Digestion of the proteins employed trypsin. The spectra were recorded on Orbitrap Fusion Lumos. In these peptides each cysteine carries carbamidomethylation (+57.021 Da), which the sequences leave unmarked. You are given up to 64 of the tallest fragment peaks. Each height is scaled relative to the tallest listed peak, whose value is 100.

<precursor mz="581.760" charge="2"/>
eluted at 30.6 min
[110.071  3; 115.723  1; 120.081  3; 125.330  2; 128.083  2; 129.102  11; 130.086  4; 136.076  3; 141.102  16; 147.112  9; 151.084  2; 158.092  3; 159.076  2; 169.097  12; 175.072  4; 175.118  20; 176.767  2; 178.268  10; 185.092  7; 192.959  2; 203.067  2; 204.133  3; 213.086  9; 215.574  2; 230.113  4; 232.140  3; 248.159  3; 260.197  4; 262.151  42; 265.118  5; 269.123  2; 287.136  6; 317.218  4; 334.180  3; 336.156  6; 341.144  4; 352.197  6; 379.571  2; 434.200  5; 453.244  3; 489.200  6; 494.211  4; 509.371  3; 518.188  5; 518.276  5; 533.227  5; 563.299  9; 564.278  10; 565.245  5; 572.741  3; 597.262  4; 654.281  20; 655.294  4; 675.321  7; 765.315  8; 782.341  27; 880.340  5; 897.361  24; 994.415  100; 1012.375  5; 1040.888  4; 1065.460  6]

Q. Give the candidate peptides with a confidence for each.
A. PAPDQGYGDSR [almost certain]

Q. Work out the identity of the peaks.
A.
ion	m/z
y(9)	994.415
y(2)	262.151
y(7)	782.341
y(8)	897.361
y(1)	175.118
y(6)	654.281
a(2)	141.102
b(2)	169.097
int(PD)	213.086
y(7)-NH3	765.315
int(PD-CO)	185.092
y(9)-NH3++	489.200
y(10)	1065.460
y(4)	434.200
y(10)++	533.227
y(8)-NH3	880.340
int(DS-CO)	175.072
y(5)	597.262
int(PDQ)	341.144
immonium Y	136.076
y(1)-NH3	158.092
int(DS)	203.067
b(2)-H2O	151.084

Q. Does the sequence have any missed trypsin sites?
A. The peptide contains none.

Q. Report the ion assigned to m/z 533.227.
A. The signal at m/z 533.227 corresponds to y(10)++, namely the last 10 residues (APDQGYGDSR), charge 2+.

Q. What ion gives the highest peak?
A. At m/z 994.415 the ion is y(9), which denotes the last 9 residues (PDQGYGDSR), charge 1+.